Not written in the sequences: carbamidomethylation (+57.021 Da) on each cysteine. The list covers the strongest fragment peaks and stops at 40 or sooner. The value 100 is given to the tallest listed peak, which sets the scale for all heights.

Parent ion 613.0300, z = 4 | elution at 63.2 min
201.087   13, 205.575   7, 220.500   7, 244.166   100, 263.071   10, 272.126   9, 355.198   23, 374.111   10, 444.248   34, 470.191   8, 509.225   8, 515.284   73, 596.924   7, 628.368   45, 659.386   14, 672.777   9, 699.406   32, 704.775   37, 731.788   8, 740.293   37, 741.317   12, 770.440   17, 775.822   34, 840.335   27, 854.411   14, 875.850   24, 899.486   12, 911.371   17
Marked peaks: y2+ +PK = 244.166 | y4+ +AE = 444.248 | y6+ +LA = 628.368 | y7+ +A = 699.406 | y8+ +A = 770.440 | y9+ +E = 899.486 | b4+ = 515.284 | b8++ = 509.225 | b11++ +EM[Oxidation]D = 704.775 | b11+++ = 470.191 | b12++ +A = 740.293 | b13++ +A = 775.822 | b14++ +E = 840.335 | b15++ +A = 875.850 | b16++ +A = 911.371 | y3-H2O+ = 355.198 | b12-NH3++ = 731.788 | int(AE) = 201.087 | int(M[Oxidation]D) = 263.071 | int(AAE) = 272.126
Candidates:
* KKEEDEEEEM[Oxidation]DAAEAALAAEPK	probable, 90%
PTMs: oxidation on M10
Chemical formula: C100H161N25O44S
Theoretical neutral mass: 2448.0850 Da
Error: +2.4 ppm
Cleavages seen: 10 of 21
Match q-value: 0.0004
Protein: Elongation factor 1-gamma (BV898_10720, A0A1W0WIP9)
Residues: 244-265
Observed mass: 2448.091 Da

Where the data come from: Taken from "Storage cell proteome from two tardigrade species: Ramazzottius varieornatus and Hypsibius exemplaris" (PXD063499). Species in the dataset: Ramazzottius varieornatus and Hypsibius exemplaris. The sample: material: storage cells; treatment: starved 48 h. Proteins were proteolysed with trypsin. Setup: Orbitrap Exploris 480, HCD.